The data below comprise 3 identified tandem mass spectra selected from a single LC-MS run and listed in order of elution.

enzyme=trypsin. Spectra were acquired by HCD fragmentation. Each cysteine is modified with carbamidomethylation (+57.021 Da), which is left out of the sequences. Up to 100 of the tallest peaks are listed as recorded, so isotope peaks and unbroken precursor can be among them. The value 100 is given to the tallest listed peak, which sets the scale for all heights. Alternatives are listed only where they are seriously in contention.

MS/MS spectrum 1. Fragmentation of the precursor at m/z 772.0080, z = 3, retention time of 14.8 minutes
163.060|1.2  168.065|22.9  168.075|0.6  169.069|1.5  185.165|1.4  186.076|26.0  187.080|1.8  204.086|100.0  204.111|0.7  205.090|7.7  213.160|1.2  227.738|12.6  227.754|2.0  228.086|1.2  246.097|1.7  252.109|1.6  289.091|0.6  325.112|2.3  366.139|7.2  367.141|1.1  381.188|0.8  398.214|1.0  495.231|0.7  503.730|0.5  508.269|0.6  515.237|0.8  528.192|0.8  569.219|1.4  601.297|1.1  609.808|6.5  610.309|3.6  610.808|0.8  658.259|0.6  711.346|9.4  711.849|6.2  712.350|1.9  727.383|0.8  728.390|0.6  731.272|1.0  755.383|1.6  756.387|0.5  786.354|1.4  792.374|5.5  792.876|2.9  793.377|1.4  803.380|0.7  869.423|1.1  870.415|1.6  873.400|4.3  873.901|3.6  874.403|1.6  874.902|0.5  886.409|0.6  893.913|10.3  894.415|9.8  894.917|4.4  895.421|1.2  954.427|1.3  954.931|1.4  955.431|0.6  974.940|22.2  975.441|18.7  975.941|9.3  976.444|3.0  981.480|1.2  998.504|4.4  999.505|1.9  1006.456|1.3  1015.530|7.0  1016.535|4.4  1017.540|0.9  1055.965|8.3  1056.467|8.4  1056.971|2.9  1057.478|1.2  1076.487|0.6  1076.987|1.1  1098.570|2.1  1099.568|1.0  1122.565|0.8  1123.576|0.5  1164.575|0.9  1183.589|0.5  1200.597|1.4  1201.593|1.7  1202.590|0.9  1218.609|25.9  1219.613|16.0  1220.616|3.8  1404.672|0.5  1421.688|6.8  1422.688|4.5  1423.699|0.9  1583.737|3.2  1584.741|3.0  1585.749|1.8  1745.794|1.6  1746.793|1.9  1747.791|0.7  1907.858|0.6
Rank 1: VIYQNHN[+1298.4760]K, probability 90%
Peak labels:
y3: 398.214
b2: 213.160
b6: 755.383
b7: 869.423
y6-NH3: 786.354
b5-NH3: 601.297
a2: 185.165
HexNAc-2H2O oxonium: 168.065
HexNAc-H2O oxonium: 186.076
HexNAc oxonium: 204.086
HexHexNAc oxonium: 366.139
Y1^2: 609.808
Y2^2: 711.346
Y3^2: 792.374
Y4^2: 873.400
Y5^2: 954.427
Y0: 1015.530
Y1: 1218.609
Y2: 1421.688
Y3: 1583.737
Y4: 1745.794
internal-NH: 252.109
HexNAc-2H2O oxonium iso1: 169.069
HexNAc-H2O oxonium iso1: 187.080
HexNAc oxonium iso1: 205.090
HexHexNAc oxonium iso1: 367.141
Y1^2 iso1: 610.309
Y1^2 iso2: 610.808
Y2^2 iso1: 711.849
Y2^2 iso2: 712.350
b6 iso1: 756.387
Y3^2 iso1: 792.876
Y3^2 iso2: 793.377
Y4^2 iso1: 873.901
Y4^2 iso2: 874.403
Y4^2 iso3: 874.902
Y5^2 iso1: 954.931
Y5^2 iso2: 955.431
Y0 iso1: 1016.535
Y0 iso2: 1017.540
Y1 iso1: 1219.613
Y1 iso2: 1220.616
Y2 iso1: 1422.688
Y2 iso2: 1423.699
Y3 iso1: 1584.741
Y3 iso2: 1585.749
Y4 iso1: 1746.793
Y4 iso2: 1747.791

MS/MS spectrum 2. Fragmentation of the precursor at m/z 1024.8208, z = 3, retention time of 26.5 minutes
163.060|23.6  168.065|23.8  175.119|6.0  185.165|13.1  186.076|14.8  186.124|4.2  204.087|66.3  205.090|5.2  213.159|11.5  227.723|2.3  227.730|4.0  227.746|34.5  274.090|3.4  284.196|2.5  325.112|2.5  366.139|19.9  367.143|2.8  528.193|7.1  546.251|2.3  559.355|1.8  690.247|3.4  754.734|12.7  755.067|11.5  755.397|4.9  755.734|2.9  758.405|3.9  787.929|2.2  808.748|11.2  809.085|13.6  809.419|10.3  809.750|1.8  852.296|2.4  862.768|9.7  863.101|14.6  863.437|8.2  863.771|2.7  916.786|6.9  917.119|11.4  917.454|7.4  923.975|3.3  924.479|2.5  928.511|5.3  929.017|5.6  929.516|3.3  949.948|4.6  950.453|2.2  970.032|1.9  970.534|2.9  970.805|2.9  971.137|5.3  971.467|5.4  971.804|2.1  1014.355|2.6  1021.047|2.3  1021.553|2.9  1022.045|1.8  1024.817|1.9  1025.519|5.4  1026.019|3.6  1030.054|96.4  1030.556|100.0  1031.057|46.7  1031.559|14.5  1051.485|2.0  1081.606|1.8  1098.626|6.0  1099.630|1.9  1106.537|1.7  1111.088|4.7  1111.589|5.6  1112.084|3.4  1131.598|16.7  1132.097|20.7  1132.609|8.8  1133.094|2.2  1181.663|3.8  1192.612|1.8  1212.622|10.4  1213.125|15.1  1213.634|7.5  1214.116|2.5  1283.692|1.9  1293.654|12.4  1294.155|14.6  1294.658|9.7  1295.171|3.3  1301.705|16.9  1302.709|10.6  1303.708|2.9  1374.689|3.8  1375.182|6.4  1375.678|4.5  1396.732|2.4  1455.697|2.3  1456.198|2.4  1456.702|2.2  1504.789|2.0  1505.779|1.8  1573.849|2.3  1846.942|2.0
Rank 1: IVASDSGKPSLNQTALVR, glycosylated (about 1216 Da of glycan, composition uncertain), probability 90%
Peak labels:
y1: 175.119
y5: 559.355
y10: 1098.626
b2: 213.159
b3: 284.196
b8: 758.405
y10-NH3: 1081.606
a2: 185.165
HexNAc-2H2O oxonium: 168.065
HexNAc-H2O oxonium: 186.076
HexNAc oxonium: 204.087
HexHexNAc oxonium: 366.139
Hex2HexNAc oxonium: 528.193
Y2^3: 754.734
Y3^3: 808.748
Y4^3: 862.768
Y5^3: 916.786
Y0^2: 928.511
Y1^2: 1030.054
Y2^2: 1131.598
Y3^2: 1212.622
Y4^2: 1293.654
parent^3: 1024.817
internal-GK: 186.124
HexNAc oxonium iso1: 205.090
HexHexNAc oxonium iso1: 367.143
Y2^3 iso1: 755.067
Y2^3 iso2: 755.397
Y2^3 iso3: 755.734
Y3^3 iso1: 809.085
Y3^3 iso2: 809.419
Y3^3 iso3: 809.750
Y4^3 iso1: 863.101
Y4^3 iso2: 863.437
Y4^3 iso3: 863.771
Y5^3 iso1: 917.119
Y5^3 iso2: 917.454
Y0^2 iso1: 929.017
Y0^2 iso2: 929.516
Y1^2 iso1: 1030.556
Y1^2 iso2: 1031.057
Y1^2 iso3: 1031.559
y10 iso1: 1099.630
Y2^2 iso1: 1132.097
Y3^2 iso1: 1213.125
Y3^2 iso2: 1213.634
Y4^2 iso1: 1294.155
Y4^2 iso2: 1294.658

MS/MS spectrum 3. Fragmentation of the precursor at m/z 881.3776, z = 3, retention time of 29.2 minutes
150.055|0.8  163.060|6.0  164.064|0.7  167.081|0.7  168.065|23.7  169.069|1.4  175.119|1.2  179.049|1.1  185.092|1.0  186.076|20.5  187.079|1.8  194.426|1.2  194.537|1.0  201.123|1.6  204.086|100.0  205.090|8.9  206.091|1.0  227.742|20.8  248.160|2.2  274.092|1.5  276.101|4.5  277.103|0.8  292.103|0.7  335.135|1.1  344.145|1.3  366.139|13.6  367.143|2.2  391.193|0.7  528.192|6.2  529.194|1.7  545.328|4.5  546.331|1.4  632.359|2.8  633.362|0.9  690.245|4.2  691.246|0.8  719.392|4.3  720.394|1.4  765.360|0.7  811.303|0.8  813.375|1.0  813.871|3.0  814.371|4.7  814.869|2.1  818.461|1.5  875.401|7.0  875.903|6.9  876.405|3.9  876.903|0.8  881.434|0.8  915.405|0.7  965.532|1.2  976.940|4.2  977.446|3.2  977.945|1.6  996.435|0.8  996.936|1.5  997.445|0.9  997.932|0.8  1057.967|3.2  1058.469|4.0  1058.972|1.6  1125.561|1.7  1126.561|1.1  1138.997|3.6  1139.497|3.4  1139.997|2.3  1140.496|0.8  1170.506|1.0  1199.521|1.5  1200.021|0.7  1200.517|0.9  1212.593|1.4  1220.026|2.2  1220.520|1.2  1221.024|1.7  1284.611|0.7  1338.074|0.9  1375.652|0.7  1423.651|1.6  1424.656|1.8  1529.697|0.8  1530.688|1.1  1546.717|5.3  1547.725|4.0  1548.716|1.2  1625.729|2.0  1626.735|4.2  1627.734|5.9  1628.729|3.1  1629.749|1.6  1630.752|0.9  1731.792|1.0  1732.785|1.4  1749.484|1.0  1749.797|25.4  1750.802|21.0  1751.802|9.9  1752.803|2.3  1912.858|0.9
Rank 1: GN[+1095.3966]YSCFVSSPSITK, probability 90%
Peak labels:
y2: 248.160
y5: 545.328
y6: 632.359
y7: 719.392
y8: 818.461
y9: 965.532
y10: 1125.561
y11: 1212.593
b3: 335.135
HexNAc-2H2O oxonium: 168.065
HexNAc-H2O oxonium: 186.076
HexNAc oxonium: 204.086
HexHexNAc oxonium: 366.139
Hex2HexNAc oxonium: 528.192
Y1^2: 875.401
Y2^2: 976.940
Y3^2: 1057.967
Y4^2: 1138.997
Y5^2: 1220.026
Y0: 1546.717
Y1: 1749.797
internal-SP-H2O: 167.081
internal-SP: 185.092
internal-SI: 201.123
HexNAc-2H2O oxonium iso1: 169.069
HexNAc-H2O oxonium iso1: 187.079
HexNAc oxonium iso1: 205.090
HexNAc oxonium iso2: 206.091
HexHexNAc oxonium iso1: 367.143
Hex2HexNAc oxonium iso1: 529.194
y5 iso1: 546.331
y6 iso1: 633.362
y7 iso1: 720.394
Y1^2 iso1: 875.903
Y1^2 iso2: 876.405
Y1^2 iso3: 876.903
Y2^2 iso1: 977.446
Y2^2 iso2: 977.945
Y3^2 iso1: 1058.469
Y3^2 iso2: 1058.972
y10 iso1: 1126.561
Y4^2 iso1: 1139.497
Y4^2 iso2: 1139.997
Y4^2 iso3: 1140.496
Y5^2 iso1: 1220.520
Y5^2 iso2: 1221.024
Y0 iso1: 1547.725
Y0 iso2: 1548.716
Y1 iso1: 1750.802
Y1 iso2: 1751.802
Y1 iso3: 1752.803